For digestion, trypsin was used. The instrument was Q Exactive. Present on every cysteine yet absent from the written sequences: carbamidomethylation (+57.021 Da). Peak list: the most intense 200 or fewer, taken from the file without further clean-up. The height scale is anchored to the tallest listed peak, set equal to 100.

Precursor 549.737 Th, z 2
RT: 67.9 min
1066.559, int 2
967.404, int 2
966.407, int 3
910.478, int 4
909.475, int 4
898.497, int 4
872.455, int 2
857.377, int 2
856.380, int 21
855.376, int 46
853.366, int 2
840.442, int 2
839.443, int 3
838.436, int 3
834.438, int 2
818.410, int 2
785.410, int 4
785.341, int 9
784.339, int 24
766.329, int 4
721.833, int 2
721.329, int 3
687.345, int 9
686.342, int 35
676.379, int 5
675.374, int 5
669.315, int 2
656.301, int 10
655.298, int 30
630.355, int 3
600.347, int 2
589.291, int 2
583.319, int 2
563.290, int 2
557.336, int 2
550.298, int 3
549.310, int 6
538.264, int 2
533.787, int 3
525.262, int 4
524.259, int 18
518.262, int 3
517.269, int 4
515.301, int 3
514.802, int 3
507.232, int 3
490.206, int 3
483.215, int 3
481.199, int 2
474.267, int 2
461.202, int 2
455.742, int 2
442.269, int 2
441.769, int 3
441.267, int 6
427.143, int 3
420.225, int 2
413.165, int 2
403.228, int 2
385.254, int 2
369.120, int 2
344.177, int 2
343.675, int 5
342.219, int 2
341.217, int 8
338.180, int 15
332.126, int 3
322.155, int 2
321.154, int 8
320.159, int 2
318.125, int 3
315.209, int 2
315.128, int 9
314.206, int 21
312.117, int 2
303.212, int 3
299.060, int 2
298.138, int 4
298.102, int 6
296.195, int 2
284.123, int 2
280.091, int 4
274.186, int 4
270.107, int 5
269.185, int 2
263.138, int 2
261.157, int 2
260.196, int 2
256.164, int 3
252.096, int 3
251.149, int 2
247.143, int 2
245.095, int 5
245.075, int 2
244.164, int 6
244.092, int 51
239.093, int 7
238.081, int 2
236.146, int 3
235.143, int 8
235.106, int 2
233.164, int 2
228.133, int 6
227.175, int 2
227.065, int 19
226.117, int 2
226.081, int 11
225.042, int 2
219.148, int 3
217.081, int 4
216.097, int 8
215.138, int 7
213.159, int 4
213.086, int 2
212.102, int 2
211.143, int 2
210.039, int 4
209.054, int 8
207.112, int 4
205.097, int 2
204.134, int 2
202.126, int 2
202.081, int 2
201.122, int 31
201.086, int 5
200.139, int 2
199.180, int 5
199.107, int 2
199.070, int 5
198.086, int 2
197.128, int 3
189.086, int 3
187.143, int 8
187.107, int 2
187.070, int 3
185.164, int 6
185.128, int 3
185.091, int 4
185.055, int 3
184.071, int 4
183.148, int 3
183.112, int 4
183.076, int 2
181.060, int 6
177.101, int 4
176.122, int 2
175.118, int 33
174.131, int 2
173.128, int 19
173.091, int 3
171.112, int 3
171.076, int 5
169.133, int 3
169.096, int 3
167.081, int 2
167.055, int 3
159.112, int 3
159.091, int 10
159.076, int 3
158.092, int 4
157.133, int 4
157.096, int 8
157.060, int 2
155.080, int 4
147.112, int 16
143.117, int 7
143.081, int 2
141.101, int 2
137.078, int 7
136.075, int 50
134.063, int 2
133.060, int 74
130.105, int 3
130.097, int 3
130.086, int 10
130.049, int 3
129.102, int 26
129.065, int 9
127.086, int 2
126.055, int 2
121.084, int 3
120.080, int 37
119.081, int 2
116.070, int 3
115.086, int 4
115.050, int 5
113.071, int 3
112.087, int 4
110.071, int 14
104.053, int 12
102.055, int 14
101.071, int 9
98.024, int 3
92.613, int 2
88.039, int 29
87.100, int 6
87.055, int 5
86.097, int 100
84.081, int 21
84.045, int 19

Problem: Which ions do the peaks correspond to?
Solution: 244.092 is b2+ | 136.075 is Imm-Y | 855.376 is y6+ | 175.118 is y1+ | 655.298 is y4+ | 88.039 is a1+ | 784.339 is y5+ | 856.380 is y6+ iso1 | 227.065 is b2-NH3+ | 84.045 is Imm-E-H2O | 524.259 is y3+ | 338.180 is y2+ | 102.055 is Imm-E | 104.053 is Imm-M | 226.081 is b2-H2O+ | 656.301 is y4+ iso1 | 159.091 is Imm-W | 785.341 is y5+ iso1 | 315.128 is b3+ | 101.071 is Imm-Q | 321.154 is y2-NH3+ | 216.097 is a2+ | 137.078 is Imm-Y iso1 | 298.102 is b3-NH3+ | 245.095 is b2+ iso1 | 525.262 is y3+ iso1 | 766.329 is y5-H2O+ | 112.087 is Imm-R-NH3 | 158.092 is y1-NH3+ | 332.126 is int AEM | 966.407 is y7-NH3+ | 427.143 is b4-NH3+ | 483.215 is y7-H2O++ | 507.232 is y3-NH3+ | 857.377 is y6+ iso2 | 176.122 is y1+ iso1 | 322.155 is y2-NH3+ iso1 | 967.404 is y7-NH3+ iso1

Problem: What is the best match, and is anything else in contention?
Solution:
1. DQAEMWYR | near certain, 99%

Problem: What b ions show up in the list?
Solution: b2 and b3.